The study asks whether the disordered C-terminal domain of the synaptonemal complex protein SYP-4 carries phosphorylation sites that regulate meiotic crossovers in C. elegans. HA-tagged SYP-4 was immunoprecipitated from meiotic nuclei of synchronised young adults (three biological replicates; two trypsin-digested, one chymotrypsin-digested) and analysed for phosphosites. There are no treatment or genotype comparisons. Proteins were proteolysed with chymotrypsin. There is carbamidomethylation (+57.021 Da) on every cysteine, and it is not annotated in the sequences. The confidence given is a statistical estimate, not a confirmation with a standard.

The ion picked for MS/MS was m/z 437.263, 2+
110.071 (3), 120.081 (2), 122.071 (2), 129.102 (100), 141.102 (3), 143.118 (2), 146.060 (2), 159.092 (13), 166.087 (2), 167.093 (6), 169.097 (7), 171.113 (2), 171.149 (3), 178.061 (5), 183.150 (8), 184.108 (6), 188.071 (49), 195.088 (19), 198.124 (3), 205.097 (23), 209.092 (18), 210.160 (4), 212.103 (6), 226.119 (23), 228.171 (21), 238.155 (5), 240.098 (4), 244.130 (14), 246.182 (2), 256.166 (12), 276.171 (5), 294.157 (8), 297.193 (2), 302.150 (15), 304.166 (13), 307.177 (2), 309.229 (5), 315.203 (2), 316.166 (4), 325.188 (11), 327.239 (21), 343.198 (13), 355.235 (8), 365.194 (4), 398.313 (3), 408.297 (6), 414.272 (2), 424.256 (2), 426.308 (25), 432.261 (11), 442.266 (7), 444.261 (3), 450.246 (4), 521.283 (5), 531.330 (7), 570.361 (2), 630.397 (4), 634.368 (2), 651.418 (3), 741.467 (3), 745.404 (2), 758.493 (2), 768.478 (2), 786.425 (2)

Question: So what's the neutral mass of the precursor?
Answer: 872.511 Da, from (m/z − 1.00728) × 2.

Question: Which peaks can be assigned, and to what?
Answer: int VVKV 426.308, y1 205.097, b2-H2O 226.119, int KVV 327.239, b2 244.130, b3 343.198, y2 304.166, Imm-W 159.092, b3-H2O 325.188, y3 432.261, y4 531.330, b4 442.266, y5 630.397, y6-NH3 741.467, b6-H2O 651.418, a4 414.272, a3 315.203, y6 758.493, b4-H2O 424.256, b5 570.361

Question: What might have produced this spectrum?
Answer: DKVVKVW (99%)

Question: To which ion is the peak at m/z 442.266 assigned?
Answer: That's b4 at m/z 442.266, in other words the first 4 residues (DKVV), charge 1+.